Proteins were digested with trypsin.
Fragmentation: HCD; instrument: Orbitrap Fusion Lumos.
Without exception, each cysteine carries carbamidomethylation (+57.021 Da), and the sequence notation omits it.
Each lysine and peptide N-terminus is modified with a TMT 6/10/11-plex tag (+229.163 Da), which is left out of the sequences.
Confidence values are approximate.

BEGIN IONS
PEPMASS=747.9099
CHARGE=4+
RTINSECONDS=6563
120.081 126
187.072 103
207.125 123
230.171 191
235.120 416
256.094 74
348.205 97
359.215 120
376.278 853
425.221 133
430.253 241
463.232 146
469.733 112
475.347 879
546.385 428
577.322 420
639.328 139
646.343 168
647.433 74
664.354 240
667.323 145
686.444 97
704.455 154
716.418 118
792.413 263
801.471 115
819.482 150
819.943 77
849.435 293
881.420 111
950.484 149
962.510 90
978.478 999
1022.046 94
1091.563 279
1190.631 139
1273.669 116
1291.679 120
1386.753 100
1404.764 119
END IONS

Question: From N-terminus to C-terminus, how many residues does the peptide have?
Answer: 24 residues long.

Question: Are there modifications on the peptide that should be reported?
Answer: No, none.

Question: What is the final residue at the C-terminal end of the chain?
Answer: Lysine, written K.

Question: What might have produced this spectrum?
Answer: EAFSQGEIVTLPHIDGFVDGTAVK, probability 0.99

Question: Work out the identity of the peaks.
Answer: 376.278 [y(1)], 475.347 [y(2)], 546.385 [y(3)], 647.433 [y(4)], 704.455 [y(5)], 819.482 [y(6)], 359.215 [b(1)], 430.253 [b(2)], 577.322 [b(3)], 664.354 [b(4)], 792.413 [b(5)], 849.435 [b(6)], 978.478 [b(7)], 1091.563 [b(8)], 1190.631 [b(9)], 1291.679 [b(10)], 1404.764 [b(11)], 819.943 [b(13)++], 962.510 [b(16)++], 686.444 [y(5)-H2O], 801.471 [y(6)-H2O], 646.343 [b(4)-H2O], 1273.669 [b(10)-H2O], 1386.753 [b(11)-H2O], 950.484 [a(7)], 187.072 [int(GE)], 207.125 [int(PH-CO)], 235.120 [int(PH)], 348.205 [int(LPH)], 463.232 [int(PHID)], 667.323 [int(PHIDGF)], 120.081 [F immonium], 230.171 [whole tag]

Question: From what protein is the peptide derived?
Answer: L-threonine dehydratase (ilvA, B8FYH6), residues 217 to 240.